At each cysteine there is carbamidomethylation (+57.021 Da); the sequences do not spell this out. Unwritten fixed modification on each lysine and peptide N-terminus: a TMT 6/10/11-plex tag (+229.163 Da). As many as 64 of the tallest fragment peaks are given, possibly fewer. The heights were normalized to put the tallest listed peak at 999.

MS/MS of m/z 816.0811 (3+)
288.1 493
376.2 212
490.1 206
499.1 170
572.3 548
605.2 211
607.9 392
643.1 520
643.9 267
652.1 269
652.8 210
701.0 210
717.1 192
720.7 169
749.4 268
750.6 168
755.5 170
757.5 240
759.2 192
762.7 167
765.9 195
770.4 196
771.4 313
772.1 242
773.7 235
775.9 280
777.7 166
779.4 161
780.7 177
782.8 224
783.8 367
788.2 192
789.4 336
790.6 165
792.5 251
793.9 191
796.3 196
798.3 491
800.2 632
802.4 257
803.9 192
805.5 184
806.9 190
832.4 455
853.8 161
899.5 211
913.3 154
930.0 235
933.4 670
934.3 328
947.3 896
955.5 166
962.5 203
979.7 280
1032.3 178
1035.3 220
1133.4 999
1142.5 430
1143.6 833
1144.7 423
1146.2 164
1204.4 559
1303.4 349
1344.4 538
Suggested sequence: GGFTFGSM(+15.99)DSAPLPSASFVLGR (prob. 90%)
Chemical formula: C107[13C]4H169N26[15N]O33S | Monoisotopic mass: 2445.2201 Da | Explained intensity: 25% | Cleavages seen: 7 of 21 | Precursor neutral mass: 2445.221 Da | Residues the ladder does not order: G1-G6, M8-S10, P14-S15, A16-R22
Ion assignments: 572.3: y11²⁺; 607.9: y12²⁺; 701.0: b12²⁺; 749.4: y7; 750.6: y7+i; 757.5: b13²⁺; 782.8: y15²⁺; 796.3: b6; 933.4: y9; 934.3: y9+i; 1143.6: y11; 1144.7: y11+i; 1303.4: b11

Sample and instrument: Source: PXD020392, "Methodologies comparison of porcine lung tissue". Taxon: Sus scrofa domesticus. Conditions of this sample: material: lung tissue; tmt mix: control and hydrogen sulfide inhalation lung samples; fraction: fraction 4. Protease used: trypsin. MS2 spectra: CID, acquired on Orbitrap Fusion Lumos. Low-resolution MS/MS; allow 0.5 m/z on fragment masses.